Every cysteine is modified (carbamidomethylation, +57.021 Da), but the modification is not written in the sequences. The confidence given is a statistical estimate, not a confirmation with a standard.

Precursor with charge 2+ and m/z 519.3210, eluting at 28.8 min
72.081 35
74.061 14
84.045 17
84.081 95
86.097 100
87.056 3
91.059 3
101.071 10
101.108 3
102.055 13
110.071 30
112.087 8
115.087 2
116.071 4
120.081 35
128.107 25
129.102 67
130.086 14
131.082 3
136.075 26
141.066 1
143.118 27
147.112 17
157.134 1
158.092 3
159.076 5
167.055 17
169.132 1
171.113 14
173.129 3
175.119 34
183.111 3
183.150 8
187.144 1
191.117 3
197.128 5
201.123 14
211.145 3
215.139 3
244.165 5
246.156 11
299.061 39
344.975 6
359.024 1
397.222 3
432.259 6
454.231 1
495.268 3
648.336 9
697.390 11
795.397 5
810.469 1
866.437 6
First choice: KVLPLENPK - 95%
Mods: none | Precursor error: -0.6 ppm | Explained intensity: 50% | Bonds covered: 4 of 8 | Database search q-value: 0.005 | Neutral mass: 1036.627 Da | Residues the ladder does not order: K1-V2, P4-N7
Peak labels:
| m/z | ion |
|---|---|
| 72.081 | V immonium |
| 84.045 | E-H2O immonium |
| 84.081 | K-NH3 immonium |
| 86.097 | L/I immonium |
| 87.056 | N immonium |
| 101.108 | a1 |
| 102.055 | E immonium |
| 129.102 | y1-H2O |
| 130.086 | y1-NH3 |
| 147.112 | y1 |
| 211.145 | b2-NH3 |
| 244.165 | y2 |
| 397.222 | y7-NH3++ |
| 454.231 | internal PLEN |
| 697.390 | y6 |
| 810.469 | y7 |
Probable co-eluting peptide: GLAFTDKER [z=2] - b2 171.113, y1 175.119, y3 432.259, y5 648.336, y6 795.397, y7 866.437

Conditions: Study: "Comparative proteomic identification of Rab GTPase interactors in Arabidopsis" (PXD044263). Sampled organism(s): Arabidopsis thaliana. Conditions of this sample: strain: Col-0; material: roots; treatment: naphthyl acetic acid; dose: 5 µM; time: 3 days after treatment (17 days growth); medium: 0.3x Murashige and Skoog, 1% sucrose, liquid; extract: anti-GFP co-immunoprecipitation of crosslinked microsomes. Digestion enzyme: trypsin. Instrument = Q Exactive.